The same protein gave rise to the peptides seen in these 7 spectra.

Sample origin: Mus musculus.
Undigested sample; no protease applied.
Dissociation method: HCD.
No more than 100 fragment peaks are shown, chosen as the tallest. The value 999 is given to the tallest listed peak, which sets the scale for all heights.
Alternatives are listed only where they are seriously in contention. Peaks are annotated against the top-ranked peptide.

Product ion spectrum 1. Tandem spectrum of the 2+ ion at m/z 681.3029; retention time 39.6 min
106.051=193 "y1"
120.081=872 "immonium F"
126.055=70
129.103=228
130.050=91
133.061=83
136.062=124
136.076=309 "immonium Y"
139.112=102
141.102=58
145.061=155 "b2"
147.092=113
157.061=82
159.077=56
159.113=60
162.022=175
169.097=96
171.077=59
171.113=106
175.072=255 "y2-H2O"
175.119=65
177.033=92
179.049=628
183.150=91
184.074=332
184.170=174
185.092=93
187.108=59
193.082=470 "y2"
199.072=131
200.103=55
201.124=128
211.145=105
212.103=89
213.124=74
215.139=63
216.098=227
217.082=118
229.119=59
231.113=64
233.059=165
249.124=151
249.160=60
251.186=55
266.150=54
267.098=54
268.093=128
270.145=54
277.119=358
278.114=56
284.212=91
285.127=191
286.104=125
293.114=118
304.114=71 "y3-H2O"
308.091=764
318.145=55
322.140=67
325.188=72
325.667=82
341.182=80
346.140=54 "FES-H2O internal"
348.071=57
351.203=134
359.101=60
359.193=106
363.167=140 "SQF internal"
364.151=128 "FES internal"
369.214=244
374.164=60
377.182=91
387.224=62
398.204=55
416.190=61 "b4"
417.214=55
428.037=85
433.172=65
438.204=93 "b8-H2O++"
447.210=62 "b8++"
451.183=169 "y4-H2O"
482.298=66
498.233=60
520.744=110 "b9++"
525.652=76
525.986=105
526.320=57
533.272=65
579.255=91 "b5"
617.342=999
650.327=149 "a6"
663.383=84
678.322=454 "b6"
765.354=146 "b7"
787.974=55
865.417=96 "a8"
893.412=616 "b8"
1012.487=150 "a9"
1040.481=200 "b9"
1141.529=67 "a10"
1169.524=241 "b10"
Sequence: SGRDYVSQFESS (very strong)

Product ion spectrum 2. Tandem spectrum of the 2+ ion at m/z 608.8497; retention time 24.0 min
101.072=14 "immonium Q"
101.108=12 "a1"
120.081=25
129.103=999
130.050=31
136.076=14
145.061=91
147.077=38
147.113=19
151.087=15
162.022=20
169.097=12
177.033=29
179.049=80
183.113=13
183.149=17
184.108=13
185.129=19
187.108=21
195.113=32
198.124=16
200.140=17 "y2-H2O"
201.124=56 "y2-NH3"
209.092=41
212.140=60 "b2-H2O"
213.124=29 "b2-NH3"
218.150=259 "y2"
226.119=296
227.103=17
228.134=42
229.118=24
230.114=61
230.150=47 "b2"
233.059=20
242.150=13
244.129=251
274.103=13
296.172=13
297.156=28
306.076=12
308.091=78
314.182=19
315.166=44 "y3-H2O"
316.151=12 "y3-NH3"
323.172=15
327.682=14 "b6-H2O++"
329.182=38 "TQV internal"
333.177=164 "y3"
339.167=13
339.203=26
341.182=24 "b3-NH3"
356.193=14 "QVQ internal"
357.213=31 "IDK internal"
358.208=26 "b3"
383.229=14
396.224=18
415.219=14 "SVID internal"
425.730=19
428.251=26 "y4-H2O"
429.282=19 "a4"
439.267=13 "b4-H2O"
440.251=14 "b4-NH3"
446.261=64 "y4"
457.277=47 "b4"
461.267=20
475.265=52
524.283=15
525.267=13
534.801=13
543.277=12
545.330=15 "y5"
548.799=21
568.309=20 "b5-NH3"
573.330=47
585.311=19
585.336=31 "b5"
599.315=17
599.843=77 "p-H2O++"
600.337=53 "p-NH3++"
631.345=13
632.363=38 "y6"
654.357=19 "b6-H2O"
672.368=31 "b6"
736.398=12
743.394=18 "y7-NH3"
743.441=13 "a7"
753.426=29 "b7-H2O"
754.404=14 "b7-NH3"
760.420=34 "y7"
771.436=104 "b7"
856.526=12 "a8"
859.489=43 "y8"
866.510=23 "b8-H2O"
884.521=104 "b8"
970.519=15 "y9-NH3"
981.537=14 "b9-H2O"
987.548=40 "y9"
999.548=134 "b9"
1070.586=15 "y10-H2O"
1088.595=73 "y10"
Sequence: KTQVQSVIDKA (very strong)

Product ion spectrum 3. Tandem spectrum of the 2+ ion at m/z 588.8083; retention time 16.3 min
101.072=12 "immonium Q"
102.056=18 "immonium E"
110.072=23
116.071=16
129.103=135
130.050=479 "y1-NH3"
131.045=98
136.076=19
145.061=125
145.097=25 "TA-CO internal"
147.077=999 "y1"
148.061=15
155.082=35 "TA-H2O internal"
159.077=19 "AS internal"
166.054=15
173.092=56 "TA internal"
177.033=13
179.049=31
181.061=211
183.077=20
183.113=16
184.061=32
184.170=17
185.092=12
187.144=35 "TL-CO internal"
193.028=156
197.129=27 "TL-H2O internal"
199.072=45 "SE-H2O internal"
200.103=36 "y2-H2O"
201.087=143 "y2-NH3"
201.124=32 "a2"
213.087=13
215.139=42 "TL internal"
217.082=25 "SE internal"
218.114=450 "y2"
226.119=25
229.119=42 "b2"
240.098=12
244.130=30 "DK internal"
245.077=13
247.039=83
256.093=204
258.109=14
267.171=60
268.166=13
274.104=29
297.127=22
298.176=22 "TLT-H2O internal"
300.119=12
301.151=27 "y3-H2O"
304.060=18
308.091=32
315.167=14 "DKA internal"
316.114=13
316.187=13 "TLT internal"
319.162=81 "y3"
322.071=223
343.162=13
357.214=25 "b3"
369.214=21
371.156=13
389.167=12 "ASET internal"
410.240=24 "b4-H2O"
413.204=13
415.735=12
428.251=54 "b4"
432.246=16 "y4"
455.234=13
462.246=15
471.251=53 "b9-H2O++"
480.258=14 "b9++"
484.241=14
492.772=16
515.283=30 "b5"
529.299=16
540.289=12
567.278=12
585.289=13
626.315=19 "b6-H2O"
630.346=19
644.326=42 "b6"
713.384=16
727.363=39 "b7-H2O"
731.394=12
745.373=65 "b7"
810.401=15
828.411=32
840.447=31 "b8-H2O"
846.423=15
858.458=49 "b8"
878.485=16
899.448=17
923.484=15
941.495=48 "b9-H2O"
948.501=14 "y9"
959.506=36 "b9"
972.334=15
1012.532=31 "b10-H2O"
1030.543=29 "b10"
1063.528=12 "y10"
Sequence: IDKASETLTAQ (very strong)

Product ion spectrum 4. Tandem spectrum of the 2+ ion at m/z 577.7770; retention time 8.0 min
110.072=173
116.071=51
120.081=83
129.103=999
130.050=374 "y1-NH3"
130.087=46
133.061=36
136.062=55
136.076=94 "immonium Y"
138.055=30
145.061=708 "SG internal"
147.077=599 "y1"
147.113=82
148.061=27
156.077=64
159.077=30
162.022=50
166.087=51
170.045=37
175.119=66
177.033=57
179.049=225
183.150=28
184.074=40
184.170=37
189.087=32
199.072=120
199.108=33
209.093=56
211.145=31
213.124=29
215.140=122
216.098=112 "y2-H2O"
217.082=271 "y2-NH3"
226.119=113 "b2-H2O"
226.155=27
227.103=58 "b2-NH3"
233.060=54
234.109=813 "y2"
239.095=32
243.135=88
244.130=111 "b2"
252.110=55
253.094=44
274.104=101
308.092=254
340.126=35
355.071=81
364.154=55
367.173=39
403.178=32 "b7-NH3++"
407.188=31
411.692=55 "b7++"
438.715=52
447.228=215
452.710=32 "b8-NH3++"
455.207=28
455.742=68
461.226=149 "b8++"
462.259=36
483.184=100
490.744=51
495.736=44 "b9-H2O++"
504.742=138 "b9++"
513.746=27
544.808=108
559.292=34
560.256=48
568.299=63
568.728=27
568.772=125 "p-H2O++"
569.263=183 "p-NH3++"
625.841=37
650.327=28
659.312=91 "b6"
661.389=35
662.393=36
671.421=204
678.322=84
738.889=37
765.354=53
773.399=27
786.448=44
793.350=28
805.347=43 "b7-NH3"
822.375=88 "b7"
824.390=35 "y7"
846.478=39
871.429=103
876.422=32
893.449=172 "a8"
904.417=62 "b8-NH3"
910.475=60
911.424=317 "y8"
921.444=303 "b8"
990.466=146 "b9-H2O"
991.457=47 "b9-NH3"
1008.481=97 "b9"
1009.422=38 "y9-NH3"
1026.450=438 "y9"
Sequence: KDSGRDYVSQ (very strong)

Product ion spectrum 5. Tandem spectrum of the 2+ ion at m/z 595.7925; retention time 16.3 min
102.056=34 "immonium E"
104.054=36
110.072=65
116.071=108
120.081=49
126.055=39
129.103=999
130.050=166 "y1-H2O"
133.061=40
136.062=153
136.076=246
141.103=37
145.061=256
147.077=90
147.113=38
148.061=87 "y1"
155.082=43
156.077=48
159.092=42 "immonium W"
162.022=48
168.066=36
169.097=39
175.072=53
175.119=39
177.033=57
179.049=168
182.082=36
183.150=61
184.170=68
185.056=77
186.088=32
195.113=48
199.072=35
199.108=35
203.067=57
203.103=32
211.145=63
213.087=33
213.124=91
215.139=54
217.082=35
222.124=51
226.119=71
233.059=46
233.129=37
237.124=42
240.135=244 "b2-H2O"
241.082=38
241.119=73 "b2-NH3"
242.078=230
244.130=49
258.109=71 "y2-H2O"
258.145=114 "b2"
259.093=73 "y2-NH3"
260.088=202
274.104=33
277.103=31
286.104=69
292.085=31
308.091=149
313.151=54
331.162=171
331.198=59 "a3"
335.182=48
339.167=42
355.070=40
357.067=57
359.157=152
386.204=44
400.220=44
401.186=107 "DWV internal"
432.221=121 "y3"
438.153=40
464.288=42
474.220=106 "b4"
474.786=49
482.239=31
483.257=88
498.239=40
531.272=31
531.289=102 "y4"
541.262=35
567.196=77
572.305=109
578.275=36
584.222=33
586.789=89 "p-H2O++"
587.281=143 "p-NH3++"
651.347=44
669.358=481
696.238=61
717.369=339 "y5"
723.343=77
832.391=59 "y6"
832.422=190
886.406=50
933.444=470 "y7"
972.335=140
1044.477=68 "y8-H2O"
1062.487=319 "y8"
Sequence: KETDWVRQE (very strong)

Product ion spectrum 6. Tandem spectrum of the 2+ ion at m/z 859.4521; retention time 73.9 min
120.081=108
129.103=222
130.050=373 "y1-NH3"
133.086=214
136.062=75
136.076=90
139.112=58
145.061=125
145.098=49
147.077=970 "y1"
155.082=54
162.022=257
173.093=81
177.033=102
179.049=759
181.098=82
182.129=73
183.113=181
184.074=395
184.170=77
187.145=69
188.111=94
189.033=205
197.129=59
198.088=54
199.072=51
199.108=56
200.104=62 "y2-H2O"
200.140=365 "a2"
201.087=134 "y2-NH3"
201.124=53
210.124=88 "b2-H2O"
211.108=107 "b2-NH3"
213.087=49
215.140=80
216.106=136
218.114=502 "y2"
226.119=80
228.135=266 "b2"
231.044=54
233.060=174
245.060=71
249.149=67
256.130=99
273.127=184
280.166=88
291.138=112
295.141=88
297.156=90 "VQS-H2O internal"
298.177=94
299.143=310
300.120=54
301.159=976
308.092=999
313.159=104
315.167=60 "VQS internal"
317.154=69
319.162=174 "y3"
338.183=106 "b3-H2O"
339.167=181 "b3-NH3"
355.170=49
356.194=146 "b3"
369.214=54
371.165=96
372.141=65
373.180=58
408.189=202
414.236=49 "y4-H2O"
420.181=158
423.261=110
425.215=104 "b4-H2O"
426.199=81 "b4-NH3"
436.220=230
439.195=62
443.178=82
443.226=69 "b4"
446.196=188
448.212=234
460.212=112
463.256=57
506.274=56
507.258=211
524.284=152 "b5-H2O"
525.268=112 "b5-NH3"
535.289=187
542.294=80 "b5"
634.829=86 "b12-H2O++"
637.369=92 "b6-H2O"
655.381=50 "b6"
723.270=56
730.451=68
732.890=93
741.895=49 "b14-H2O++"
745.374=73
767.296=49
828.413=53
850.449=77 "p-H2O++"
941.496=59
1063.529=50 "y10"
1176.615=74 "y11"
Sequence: QVQSVIDKASETLTAQ (very strong)

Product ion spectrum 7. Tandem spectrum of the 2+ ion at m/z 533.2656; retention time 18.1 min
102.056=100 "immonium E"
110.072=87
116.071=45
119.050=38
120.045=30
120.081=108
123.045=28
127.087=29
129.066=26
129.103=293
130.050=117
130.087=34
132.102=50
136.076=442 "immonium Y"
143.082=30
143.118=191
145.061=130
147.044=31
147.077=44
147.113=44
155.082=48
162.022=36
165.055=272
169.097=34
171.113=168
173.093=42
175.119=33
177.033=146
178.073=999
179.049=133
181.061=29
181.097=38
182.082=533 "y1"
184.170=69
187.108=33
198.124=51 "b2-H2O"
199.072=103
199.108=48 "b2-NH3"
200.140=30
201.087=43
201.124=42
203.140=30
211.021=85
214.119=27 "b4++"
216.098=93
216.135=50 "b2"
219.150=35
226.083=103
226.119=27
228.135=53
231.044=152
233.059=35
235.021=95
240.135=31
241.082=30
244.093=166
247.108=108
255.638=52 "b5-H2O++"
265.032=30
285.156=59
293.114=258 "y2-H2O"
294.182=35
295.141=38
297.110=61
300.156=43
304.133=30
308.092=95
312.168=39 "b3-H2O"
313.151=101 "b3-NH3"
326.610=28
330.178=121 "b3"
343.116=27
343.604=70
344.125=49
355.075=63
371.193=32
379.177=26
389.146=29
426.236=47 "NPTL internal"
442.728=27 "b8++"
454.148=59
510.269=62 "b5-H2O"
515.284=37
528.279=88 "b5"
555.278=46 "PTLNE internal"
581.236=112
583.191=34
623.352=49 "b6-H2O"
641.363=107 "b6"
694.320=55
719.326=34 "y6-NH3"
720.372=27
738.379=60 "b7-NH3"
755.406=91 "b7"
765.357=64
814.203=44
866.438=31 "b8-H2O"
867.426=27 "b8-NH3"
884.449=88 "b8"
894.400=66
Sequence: KSNPTLNEY (very strong)

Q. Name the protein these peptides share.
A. Apolipoprotein A-I (Apoa1, Q00623).

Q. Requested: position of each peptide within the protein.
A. KDSGRDYVSQ (46-55), SGRDYVSQFESS (48-59), KETDWVRQE (100-108), KSNPTLNEY (205-213), KTQVQSVIDKA (247-257), QVQSVIDKASETLTAQ (249-264), IDKASETLTAQ (254-264).

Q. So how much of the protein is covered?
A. 19% coverage, from 50 of 264 residues.